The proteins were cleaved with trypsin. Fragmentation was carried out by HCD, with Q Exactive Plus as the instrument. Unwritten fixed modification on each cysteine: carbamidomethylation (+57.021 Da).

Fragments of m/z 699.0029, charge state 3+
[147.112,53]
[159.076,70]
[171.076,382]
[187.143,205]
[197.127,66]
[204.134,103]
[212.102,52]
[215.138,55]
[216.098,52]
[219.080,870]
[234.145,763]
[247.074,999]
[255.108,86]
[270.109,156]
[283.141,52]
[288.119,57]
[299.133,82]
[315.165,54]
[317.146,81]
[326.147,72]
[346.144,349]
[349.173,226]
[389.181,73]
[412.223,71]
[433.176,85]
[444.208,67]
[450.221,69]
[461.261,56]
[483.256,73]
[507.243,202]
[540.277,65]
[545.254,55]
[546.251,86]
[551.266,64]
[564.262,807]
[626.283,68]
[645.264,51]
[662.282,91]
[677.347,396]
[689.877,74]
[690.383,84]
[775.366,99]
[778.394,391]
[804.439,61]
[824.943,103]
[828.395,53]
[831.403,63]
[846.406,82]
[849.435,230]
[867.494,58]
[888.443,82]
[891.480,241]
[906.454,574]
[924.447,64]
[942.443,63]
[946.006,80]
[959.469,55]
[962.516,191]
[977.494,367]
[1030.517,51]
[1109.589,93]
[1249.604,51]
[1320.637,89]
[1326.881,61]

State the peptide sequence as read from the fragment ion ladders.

Precursor record: m/z 699.0029 | charge 3+ | neutral mass 2093.987 Da.

The y ions, taken from the C-terminus, build up from water plus a proton (19.018):
y1 147.112: +128.094 = K
y2 234.145: +87.033 = S
y3 349.173: +115.028 = perhaps D
y4 450.221: +101.048 = T
y5 507.243: +57.022 = G
y6 564.262: +57.019 = G
y7 677.347: +113.085 = L/I
y8 778.394: +101.047 = T
y9 849.435: +71.041 = A
y10 906.454: +57.019 = G
y11 977.494: +71.040 = A
y ion 1249.604: +272.110 = an unresolved gap
y ion 1320.637: +71.033 = A
Final y -> MH+: 774.36 = an unresolved gap

b ions read from the N-terminal end; the starting point is a proton (1.007):
b2 247.074: +246.067 = possibly D + M (order not shown)
b3 346.144: +99.070 = V
b4 433.176: +87.032 = S
b6 662.282: +229.106 = possibly Q + T (order not shown)
b7 775.366: +113.084 = L/I
b8 846.406: +71.040 = A

Result: [gap 246.067]VS[gap 229.106]LA[gap 272.110]AGATLGGT[gap 115.028]SK, incomplete where a mass is shown. Any L could be I.

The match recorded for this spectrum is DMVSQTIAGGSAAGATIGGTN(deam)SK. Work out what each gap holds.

Gap 246.067 -> DM (246.067)
Gap 229.106 -> QT (229.106)
Gap 272.110 -> GGSA (272.112)
Gap 115.028 -> N(deam) (115.027)
The peptide's calculated mass is 2093.990 Da.

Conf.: 99%
Ion assignments: 147.112 is y1, 159.076 is internal SA, 187.143 is internal TI-CO, 197.127 is internal TI-H2O, 215.138 is internal TI, 216.098 is internal SQ, 219.080 is a2, 234.145 is y2, 247.074 is b2, 299.133 is internal SQT-H2O, 315.165 is internal VSQ, 317.146 is internal SQT, 346.144 is b3, 349.173 is y3, 433.176 is b4, 450.221 is y4, 507.243 is y5, 546.251 is y6-H2O, 564.262 is y6, 662.282 is b6, 677.347 is y7, 775.366 is b7, 778.394 is y8, 828.395 is b8-H2O, 846.406 is b8, 849.435 is y9, 888.443 is y10-H2O, 906.454 is y10, 942.443 is b10-H2O, 959.469 is y11-H2O, 977.494 is y11, 1030.517 is y12-H2O, 1249.604 is y15, 1320.637 is y16